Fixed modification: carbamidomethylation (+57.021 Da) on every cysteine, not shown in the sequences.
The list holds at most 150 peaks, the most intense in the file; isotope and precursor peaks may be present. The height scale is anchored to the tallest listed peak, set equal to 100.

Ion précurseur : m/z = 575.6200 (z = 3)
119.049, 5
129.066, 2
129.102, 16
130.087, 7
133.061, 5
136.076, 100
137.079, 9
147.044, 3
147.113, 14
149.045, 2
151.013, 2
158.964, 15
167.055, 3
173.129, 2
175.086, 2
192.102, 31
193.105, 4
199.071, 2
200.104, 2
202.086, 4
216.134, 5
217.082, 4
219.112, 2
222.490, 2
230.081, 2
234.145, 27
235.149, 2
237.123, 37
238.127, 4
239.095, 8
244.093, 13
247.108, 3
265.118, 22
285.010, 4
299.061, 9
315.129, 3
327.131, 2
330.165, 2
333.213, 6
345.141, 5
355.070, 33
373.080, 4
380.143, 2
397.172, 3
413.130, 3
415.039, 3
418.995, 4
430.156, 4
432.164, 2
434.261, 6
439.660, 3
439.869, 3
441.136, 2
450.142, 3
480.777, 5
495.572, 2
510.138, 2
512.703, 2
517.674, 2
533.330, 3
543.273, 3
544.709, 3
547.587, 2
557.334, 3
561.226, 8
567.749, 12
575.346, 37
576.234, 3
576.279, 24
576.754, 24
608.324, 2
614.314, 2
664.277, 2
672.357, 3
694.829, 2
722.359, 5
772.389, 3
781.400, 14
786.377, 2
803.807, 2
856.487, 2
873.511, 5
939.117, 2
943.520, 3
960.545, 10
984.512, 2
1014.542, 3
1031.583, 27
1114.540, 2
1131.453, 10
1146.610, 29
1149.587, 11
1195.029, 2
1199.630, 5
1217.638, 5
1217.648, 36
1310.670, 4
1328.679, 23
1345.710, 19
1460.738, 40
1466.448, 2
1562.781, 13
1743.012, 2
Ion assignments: 136.08 immonium Y, 1460.74 y14, 237.12 a2, 234.15 y2, 1328.68 y13-NH3, 265.12 b2, 1345.71 y13, 129.10 y1-H2O, 147.11 y1, 137.08 immonium Y 13C, 130.09 y1-NH3, 722.36 y14-NH3++, 216.13 y2-H2O, 238.13 a2 13C, 247.11 b2-H2O, 380.14 b3, 175.09 y3++, 235.15 y2 13C
What it could be:
#1 TYDDANRVASIIGDSK	40%

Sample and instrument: Taxon: Nitrososphaera viennensis EN76. Sample details: strain: EN76; material: membrane fraction; medium: freshwater medium with ammonium chloride and pyruvate; setting: continuous bioreactor culture; extract: n-dodecyl-beta-D-maltoside solubilised membrane proteins, gel bands. The enzyme used for digestion was trypsin. Measurements were performed with Q Exactive HF as the instrument. Multiply charged fragments may be listed at their singly charged m/z, since the data were charge-deconvoluted.